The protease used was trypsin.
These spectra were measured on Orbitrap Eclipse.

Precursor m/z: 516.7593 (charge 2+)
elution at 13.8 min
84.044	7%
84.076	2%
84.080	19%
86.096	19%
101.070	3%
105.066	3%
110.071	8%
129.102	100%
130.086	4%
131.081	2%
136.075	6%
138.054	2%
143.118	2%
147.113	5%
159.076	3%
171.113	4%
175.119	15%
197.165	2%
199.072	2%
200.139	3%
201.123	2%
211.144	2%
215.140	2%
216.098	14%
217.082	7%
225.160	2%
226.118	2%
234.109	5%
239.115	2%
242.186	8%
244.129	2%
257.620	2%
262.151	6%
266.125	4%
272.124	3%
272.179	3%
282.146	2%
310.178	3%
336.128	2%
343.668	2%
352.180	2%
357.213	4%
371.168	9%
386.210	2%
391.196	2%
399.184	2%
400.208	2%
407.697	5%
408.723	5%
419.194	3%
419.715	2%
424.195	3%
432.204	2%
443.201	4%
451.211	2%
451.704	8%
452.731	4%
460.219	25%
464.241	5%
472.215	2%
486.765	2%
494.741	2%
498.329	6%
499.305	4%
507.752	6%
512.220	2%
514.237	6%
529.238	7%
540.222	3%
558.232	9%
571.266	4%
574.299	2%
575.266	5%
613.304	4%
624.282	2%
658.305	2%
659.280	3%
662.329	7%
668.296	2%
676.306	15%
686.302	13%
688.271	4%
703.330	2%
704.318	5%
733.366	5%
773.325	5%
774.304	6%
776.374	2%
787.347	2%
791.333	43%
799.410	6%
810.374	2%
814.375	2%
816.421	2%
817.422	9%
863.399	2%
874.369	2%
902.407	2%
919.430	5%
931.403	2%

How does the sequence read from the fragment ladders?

A neutral mass of 1031.504 Da follows from the precursor at m/z 516.7593 with charge 2+.

y series | from C-terminus | start H2O + H+ (19.018):
y2 234.109: +215.091 = possibly N + T, or Q + S
y3 371.168: +137.059 = H
y4 472.215: +101.047 = T
y5 529.238: +57.023 = G
y6 676.306: +147.068 = F
y7 791.333: +115.027 = D
y8 919.430: +128.097 = K
The whole peptide (MH+) lies 113.08 above the last y ion, matching L/I

In the b series, reading runs from the N-terminus and begins at a proton (1.007):
b2 242.186: +241.179 = possibly K + L/I
b3 357.213: +115.027 = D
b(n) 799.410: +442.197 = a stretch of undetermined residues
What remains between the final b ion and the whole peptide (MH+, less water)? 215.09 = possibly N + T, or Q + S

Result: LKDFGTH(215.091 Da), incomplete where a mass is shown. Read L as L or I.

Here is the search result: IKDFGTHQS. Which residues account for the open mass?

- QS: calculated 215.091, observed 215.091
Calculated mass 1031.504 Da; observed 1031.504 Da.

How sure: 99%
Peak labels:
* 234.109 = y2
* 371.168 = y3
* 472.215 = y4
* 529.238 = y5
* 676.306 = y6
* 791.333 = y7
* 919.430 = y8
* 460.219 = y8++
* 242.186 = b2
* 357.213 = b3
* 799.410 = b7
* 400.208 = b7++
* 464.241 = b8++
* 216.098 = y2-H2O
* 217.082 = y2-NH3
* 659.280 = y6-NH3
* 773.325 = y7-H2O
* 774.304 = y7-NH3
* 902.407 = y8-NH3
* 451.211 = y8-H2O++
* 451.704 = y8-NH3++
* 225.160 = b2-NH3
* 244.129 = b4-NH3++
* 507.752 = p-H2O++
* 391.196 = internal KDF
* 424.195 = internal GTHQ
* 84.044 = imm Q-NH3
* 84.080 = imm K-NH3
* 86.096 = imm L/I
* 101.070 = imm Q
* 110.071 = imm H
Another precursor seems to contribute: IGSYVHDSR (2+), giving b2 171.113, y1 175.119, y2 262.151, y4 514.237, y5 613.304, y6 776.374, y7 863.399